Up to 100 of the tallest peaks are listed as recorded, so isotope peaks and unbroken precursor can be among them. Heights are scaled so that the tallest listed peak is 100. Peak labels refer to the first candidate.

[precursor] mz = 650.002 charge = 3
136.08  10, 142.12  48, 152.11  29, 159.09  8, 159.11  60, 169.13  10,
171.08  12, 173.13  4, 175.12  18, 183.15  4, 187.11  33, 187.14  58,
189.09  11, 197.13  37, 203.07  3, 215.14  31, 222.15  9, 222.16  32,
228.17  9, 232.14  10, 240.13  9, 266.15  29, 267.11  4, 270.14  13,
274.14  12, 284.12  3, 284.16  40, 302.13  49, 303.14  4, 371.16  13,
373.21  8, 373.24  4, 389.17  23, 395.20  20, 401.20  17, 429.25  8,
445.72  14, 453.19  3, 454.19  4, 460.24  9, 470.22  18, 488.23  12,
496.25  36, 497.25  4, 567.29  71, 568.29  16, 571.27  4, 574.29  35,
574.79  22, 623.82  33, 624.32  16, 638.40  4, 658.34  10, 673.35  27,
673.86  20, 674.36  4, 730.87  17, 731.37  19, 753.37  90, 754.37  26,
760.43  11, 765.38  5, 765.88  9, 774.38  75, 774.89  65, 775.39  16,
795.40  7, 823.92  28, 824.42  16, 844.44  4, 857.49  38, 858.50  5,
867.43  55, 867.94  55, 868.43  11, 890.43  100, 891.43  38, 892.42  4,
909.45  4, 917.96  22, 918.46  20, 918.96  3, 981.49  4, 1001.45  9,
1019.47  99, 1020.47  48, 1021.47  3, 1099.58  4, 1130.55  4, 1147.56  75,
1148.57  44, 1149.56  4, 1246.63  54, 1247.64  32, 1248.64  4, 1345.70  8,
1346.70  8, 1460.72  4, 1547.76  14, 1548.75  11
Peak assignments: 175.12 y1; 232.14 y2; 395.20 y3; 496.25 y4; 567.29 y5; 753.37 y6; 890.43 y7; 445.72 y7^2; 1019.47 y8; 1147.56 y9; 574.29 y9^2; 1246.63 y10; 623.82 y10^2; 1345.70 y11; 673.35 y11^2; 1460.72 y12; 730.87 y12^2; 1547.76 y13; 774.38 y13^2; 823.92 y14^2; 867.43 y15^2; 917.96 y16^2; 215.14 b2; 1001.45 y8-18; 1130.55 y9-17; 765.38 y13-18^2; 909.45 y16-17^2; 197.13 b2-18; 284.16 b3-18; 187.14 a2; 159.11 internal-SV-28; 171.08 internal-TS-18; 187.11 internal-SV; 189.09 internal-TS; 203.07 internal-SD; 228.17 internal-VK; 267.11 internal-EH; 274.14 internal-SVS; 284.12 internal-VSD-18; 302.13 internal-VSD; 389.17 internal-SVSD; 401.20 internal-VSDV; 453.19 internal-EHW; 136.08 imm Y; 159.09 imm W; 303.14 internal-VSD iso1; 497.25 y4 iso1; 568.29 y5 iso1; 574.79 y9^2 iso1; 624.32 y10^2 iso1; 673.86 y11^2 iso1; 674.36 y11^2 iso2; 731.37 y12^2 iso1; 754.37 y6 iso1; 774.89 y13^2 iso1; 775.39 y13^2 iso2; 824.42 y14^2 iso1; 867.94 y15^2 iso1; 868.43 y15^2 iso2; 891.43 y7 iso1; 918.46 y16^2 iso1; 918.96 y16^2 iso2; 1020.47 y8 iso1; 1021.47 y8 iso2; 1148.57 y9 iso1; 1149.56 y9 iso2; 1247.64 y10 iso1; 1248.64 y10 iso2; 1346.70 y11 iso1; 1548.75 y13 iso1
Candidate peptides:
#1 LTSVSDVVKEHWATYGR	0.99
Modified residues: none; Calculated monoisotopic mass: 1946.9850 Da; Share of listed intensity explained: 84%; Bond coverage: 16 of 16; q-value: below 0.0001; Source protein: phosphoglucomutase (alpha-D-glucose-1,6-bisphosphate-dependent) (KK1_007636, A0A151U6T2); Position in protein: 484-500

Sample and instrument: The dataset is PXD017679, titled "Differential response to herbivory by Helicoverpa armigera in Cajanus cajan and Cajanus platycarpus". The specimen is from Cajanus cajan. Sample details: material: leaf. Proteins were digested with trypsin. The experiment used Q Exactive HF as its mass spectrometer.